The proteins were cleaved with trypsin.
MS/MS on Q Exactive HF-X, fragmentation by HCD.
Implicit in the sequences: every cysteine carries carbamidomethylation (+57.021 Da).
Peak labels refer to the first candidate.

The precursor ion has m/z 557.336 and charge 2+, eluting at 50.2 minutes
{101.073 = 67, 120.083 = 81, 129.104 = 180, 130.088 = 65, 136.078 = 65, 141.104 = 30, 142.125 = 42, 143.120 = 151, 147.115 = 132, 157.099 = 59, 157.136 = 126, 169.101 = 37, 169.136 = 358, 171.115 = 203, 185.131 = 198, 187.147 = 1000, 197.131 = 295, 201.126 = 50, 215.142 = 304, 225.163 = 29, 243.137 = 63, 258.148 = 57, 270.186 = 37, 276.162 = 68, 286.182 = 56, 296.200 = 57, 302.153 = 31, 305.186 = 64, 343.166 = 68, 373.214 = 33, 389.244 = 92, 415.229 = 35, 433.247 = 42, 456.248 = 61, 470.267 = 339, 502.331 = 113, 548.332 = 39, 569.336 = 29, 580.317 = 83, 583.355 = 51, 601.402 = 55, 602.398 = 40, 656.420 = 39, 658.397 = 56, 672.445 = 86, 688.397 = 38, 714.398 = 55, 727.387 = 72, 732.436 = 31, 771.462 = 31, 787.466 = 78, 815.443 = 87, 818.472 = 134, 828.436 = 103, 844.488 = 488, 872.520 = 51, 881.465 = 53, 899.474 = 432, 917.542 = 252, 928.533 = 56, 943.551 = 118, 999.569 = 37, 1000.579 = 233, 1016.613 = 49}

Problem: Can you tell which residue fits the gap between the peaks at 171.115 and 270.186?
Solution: Gap: 99.071 | Match: valine (V) | Residue mass: 99.068

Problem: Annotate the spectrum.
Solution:
147.115: y1 +K
276.162: y2 +E
389.244: y3 +L
502.331: y4 +L
601.402: y5 +V
672.445: y6 +A
787.466: y7 +D
844.488: y8 +G
943.551: y9 +V
1000.579: y10 +G
171.115: b2 +LG
270.186: b3 +V
129.104: y1-H2O
130.088: y1-NH3
258.148: y2-H2O
143.120: a2
548.332: prec-H2O²⁺
343.166: internal VGDA

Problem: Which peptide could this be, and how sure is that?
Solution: LGVGDAVLLEK
Confidence: high, 99%
Probably co-isolated: IALTMLPPEK [z=2] - b2 185.131, y3 373.214, y4 470.267, y5 583.355, y6 714.398, y7 815.443, y8 928.533, y9 999.569